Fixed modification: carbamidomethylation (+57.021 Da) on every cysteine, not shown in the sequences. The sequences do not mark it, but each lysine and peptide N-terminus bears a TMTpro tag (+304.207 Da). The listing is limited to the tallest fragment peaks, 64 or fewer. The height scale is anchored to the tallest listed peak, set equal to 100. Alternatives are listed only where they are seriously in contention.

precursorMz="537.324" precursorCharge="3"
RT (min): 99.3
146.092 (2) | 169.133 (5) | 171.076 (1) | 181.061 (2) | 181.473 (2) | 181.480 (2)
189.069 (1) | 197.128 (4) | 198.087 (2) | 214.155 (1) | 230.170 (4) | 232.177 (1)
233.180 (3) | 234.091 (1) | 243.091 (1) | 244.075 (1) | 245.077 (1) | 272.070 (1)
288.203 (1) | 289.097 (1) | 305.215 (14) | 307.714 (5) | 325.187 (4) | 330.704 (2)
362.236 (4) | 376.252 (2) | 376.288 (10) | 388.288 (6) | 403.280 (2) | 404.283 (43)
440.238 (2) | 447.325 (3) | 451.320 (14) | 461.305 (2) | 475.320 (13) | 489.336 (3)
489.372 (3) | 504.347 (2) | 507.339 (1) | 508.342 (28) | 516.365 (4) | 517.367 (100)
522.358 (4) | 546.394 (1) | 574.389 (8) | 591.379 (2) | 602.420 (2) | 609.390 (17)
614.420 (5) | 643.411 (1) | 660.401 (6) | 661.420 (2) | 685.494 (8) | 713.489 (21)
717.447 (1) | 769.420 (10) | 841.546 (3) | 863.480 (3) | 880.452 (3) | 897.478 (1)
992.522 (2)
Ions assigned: b2+ = 517.367 | b1+ = 404.283 | y2+ = 508.342 | b4+ = 713.489 | y3+ = 609.390 | tag ion = 305.215 | y1+ = 451.320 | a1+ = 376.288 | y4+ = 769.420 | a4+ = 685.494 | PV-CO internal = 169.133 | b3+ = 614.420 | PVQ internal = 325.187 | PV internal = 197.128 | b5+ = 841.546 | y5-NH3+ = 880.452 | a2+ = 489.372 | y5-H2O++ = 440.238 | y3-H2O+ = 591.379 | y5+ = 897.478 | QC internal = 289.097
Call: VLPVQCTGK (0.99)
Modified residues: only the fixed ones | Formula: C59[13C]14H126N14[15N]4O19S | Monoisotopic mass: 1608.9518 Da

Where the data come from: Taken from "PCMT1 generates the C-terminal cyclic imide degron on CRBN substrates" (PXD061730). The study's record names Homo sapiens and Mus musculus. The study tests whether the enzyme PCMT1 forms the C-terminal cyclic imide degron recognised by cereblon (CRBN), and how PCMT1 and CRBN regulate substrates such as GLUL and PPA1. The deposited runs are high-pH fractions of one TMT-multiplexed proteome of hippocampus from wild-type and Crbn knockout mice, with 4 mice per genotype. Sample details: run type: fraction series; material: hippocampus; tmt channels: wild type and Crbn knockout mice (4 each); fraction: 4. Cleavage enzyme: trypsin. These are HCD spectra acquired on Orbitrap Eclipse.